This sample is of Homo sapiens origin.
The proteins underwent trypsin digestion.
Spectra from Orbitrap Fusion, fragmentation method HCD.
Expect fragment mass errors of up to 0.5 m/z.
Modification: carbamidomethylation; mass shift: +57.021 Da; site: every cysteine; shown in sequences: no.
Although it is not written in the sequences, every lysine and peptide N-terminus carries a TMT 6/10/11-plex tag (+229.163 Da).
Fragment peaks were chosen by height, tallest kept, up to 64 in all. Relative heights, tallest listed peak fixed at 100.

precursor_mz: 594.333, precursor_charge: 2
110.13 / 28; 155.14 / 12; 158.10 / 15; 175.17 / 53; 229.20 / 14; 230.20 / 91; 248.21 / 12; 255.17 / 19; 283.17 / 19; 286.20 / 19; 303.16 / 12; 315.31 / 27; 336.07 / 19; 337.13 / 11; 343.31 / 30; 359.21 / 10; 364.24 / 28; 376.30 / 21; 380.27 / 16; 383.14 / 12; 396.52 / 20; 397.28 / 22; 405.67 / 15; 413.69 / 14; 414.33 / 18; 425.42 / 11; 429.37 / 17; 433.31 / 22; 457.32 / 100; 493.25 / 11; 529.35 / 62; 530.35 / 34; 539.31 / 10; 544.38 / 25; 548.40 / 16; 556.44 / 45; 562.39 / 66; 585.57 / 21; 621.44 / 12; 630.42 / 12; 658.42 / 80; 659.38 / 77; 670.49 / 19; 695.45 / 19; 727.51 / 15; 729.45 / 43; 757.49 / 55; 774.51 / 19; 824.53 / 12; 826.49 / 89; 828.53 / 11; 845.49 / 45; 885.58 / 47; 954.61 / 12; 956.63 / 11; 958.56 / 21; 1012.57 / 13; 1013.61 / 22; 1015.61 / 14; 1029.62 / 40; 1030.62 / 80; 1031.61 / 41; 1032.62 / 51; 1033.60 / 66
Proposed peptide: IADEVQQR
How sure: confident
Not ruled out: nothing close
PTMs: only the fixed ones
Formula: C47[13C]4H87N14[15N]O17
Calculated mass: 1186.6509 Da
Explained intensity: 34%
Bonds covered: 7 of 7
Source protein: L-2-hydroxyglutarate dehydrogenase, mitochondrial (L2HGDH, Q9H9P8)
Residues: 453-460
Observed mass: 1186.651 Da
Termini: one end was not made by the enzyme
What each peak is: y1 175.17 | y2 303.16 | y4 530.35 | y5 659.38 | y6 774.51 | y7 845.49 | b1 343.31 | b2 414.33 | b3 529.35 | b4 658.42 | b5 757.49 | b6 885.58 | b7 1013.61 | y1-17 158.10 | y2-17 286.20 | a1 315.31 | a4 630.42 | prec-18^2 585.57